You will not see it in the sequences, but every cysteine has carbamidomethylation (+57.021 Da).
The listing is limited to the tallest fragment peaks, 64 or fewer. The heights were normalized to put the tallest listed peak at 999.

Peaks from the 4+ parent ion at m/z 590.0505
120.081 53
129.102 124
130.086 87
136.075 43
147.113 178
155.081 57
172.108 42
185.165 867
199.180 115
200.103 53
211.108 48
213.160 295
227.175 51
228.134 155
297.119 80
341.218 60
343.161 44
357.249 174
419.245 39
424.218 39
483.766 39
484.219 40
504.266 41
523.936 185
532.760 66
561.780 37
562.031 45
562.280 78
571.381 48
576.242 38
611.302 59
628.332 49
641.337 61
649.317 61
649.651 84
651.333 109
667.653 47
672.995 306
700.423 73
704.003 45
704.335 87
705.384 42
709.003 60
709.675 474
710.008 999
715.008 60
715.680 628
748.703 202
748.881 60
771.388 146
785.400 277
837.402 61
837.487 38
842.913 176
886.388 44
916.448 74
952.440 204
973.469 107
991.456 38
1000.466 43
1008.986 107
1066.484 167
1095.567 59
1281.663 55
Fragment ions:
147.113	y1 +K
357.249	y3 +PL
571.381	y5 +TL
700.423	y6 +E
837.487	y7 +H
419.245	y7^2+
483.766	y8^2+ +E
1095.567	y9 +E
1281.663	y11 +SV
641.337	y11^2+
705.384	y12^2+ +K
785.400	y13^2+ +C
523.936	y13^3+
842.913	y14^2+ +N(deam)
562.280	y14^3+
916.448	y15^2+ +F
611.302	y15^3+
973.469	y16^2+ +N
649.317	y16^3+
1008.986	y17^2+ +A
672.995	y17^3+
715.680	y18^3+ +Q
748.703	y19^3+ +V
561.780	y19^4+
213.160	b2 +IV
341.218	b3 +Q
667.653	b17^3+
129.102	y1-18
130.086	y1-17
1000.466	y17-17^2+
185.165	a2
172.108	int(QA-28)
200.103	int(QA)
228.134	int(VQ)
120.081	Imm-F
562.031	y19^4+ 13C
649.651	y16^3+ 13C
Leading candidate: IVQANFN(deam)CKSVEEHETLPLK
How sure: 98%
Also possible: none in contention
Precursor mass error: -0.2 ppm | Share of listed intensity explained: 61% | Taxon: Caenorhabditis elegans

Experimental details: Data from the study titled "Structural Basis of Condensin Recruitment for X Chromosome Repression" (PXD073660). The analysed material came from Caenorhabditis elegans. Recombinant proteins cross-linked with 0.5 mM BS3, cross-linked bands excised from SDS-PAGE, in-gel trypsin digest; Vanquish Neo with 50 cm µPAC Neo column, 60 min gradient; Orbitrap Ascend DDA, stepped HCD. Proteins were proteolysed with trypsin. MS instrument: Orbitrap Ascend.